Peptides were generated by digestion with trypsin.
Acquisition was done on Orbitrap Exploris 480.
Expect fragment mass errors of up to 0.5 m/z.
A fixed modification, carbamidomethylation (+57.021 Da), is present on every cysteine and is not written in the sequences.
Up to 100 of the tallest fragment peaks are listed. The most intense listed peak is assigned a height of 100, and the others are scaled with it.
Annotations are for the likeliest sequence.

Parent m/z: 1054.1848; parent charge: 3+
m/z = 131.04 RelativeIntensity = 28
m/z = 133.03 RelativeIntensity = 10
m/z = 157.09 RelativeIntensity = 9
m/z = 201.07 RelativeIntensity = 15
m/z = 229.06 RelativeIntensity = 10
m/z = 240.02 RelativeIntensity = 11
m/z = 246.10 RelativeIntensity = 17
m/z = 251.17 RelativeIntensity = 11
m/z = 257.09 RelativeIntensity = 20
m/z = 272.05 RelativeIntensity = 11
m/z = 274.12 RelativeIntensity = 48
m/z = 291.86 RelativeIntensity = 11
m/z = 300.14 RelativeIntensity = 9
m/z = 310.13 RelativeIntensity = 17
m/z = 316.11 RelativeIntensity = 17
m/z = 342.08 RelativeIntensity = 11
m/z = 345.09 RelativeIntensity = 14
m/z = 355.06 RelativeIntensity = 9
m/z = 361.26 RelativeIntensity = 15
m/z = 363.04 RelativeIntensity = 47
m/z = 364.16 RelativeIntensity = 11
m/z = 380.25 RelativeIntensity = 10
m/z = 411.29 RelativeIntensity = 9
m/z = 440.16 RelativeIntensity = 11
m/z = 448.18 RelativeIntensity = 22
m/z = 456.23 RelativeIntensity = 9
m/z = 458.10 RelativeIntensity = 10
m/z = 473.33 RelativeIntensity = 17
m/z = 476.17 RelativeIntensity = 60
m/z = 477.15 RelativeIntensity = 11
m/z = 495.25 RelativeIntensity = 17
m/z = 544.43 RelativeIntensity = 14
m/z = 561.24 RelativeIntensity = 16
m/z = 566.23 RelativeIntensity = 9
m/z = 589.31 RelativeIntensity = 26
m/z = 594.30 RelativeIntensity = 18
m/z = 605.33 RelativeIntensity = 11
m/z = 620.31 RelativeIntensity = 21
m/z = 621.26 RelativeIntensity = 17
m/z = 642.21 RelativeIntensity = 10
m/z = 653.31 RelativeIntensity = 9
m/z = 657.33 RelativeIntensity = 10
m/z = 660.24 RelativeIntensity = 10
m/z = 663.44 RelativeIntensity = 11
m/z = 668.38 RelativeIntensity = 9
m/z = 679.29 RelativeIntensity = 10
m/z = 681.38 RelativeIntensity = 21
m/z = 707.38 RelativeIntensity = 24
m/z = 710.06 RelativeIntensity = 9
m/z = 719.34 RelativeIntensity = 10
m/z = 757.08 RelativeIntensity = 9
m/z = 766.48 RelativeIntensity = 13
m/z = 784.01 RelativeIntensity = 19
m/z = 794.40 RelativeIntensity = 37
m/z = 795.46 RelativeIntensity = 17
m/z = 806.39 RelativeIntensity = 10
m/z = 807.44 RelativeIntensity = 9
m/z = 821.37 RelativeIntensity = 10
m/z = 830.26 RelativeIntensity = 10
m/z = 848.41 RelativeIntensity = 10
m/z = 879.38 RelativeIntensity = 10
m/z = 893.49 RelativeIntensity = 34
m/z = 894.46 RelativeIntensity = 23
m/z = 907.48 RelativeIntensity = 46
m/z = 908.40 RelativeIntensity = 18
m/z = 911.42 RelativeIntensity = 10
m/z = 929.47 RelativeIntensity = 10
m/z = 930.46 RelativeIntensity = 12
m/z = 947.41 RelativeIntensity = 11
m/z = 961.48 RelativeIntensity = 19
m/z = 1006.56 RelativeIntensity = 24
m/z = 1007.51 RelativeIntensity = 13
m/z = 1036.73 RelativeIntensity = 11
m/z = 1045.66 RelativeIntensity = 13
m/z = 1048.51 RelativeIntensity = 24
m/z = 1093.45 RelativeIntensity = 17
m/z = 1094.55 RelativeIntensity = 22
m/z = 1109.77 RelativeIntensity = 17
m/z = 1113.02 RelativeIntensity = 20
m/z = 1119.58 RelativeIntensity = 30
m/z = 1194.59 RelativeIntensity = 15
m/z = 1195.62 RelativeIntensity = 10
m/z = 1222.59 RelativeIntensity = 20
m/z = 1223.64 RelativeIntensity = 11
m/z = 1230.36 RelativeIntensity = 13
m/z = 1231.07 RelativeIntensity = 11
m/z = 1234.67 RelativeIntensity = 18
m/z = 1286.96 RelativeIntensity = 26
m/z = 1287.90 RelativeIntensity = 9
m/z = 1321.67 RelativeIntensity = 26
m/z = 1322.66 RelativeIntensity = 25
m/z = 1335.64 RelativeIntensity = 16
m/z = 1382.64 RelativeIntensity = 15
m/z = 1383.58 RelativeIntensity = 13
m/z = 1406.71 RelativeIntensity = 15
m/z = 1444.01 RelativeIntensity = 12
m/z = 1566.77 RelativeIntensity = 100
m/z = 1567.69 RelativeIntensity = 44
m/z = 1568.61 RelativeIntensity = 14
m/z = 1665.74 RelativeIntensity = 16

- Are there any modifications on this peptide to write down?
  None to report.

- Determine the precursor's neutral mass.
  M = (m/z − 1.00728) × 3 = 3159.533 Da.

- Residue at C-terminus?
  Residue: lysine (K).

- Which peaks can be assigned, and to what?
  246.10 a(2), 274.12 b(2), 310.13 y(2), 361.26 b(3), 448.18 a(4), 456.23 y(3)-17, 473.33 y(3), 476.17 b(4), 477.15 b(4) isotope, 561.24 a(5), 589.31 b(5), 620.31 y(4), 719.34 y(5), 784.01 y(14)(2+), 907.48 y(7), 908.40 y(7) isotope, 1048.51 prec-18(3+), 1093.45 y(9), 1194.59 y(10), 1195.62 y(10) isotope, 1230.36 y(22)(2+), 1286.96 y(23)(2+), 1335.64 b(25)-18(2+), 1382.64 y(12) or b(12), 1566.77 y(14), 1567.69 y(14) isotope, 1665.74 y(15)

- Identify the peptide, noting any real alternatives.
  ICSDILSVIDEHLVPSSTTGESTVFYYK
Match probability: 99%
Lower-ranked matches: -